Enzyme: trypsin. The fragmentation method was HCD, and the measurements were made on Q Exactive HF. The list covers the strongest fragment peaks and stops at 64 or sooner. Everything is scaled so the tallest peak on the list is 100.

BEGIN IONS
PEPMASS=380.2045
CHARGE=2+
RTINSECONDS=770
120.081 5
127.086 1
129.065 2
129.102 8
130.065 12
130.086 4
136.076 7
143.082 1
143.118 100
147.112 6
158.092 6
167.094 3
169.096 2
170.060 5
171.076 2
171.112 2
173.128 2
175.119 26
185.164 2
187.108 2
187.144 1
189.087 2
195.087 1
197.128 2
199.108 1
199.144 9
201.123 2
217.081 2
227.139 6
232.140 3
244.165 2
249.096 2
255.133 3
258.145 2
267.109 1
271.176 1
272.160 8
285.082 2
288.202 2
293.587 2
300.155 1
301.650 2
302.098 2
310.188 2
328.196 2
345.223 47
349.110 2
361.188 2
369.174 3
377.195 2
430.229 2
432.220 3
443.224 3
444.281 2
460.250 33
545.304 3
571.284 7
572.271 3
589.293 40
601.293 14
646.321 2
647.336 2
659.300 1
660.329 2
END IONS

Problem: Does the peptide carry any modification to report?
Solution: No, none to report.

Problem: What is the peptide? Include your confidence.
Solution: VAEDVAR [90%]

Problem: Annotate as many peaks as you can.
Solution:
mz,ion
143.118,a2
158.092,y1-NH3
171.112,b2
175.119,y1
272.160,a3
300.155,b3
328.196,y3-NH3
345.223,y3
443.224,y4-NH3
460.250,y4
571.284,y5-H2O
572.271,y5-NH3
589.293,y5
660.329,y6

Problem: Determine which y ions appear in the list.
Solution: y1, y3, y4, y5 and y6.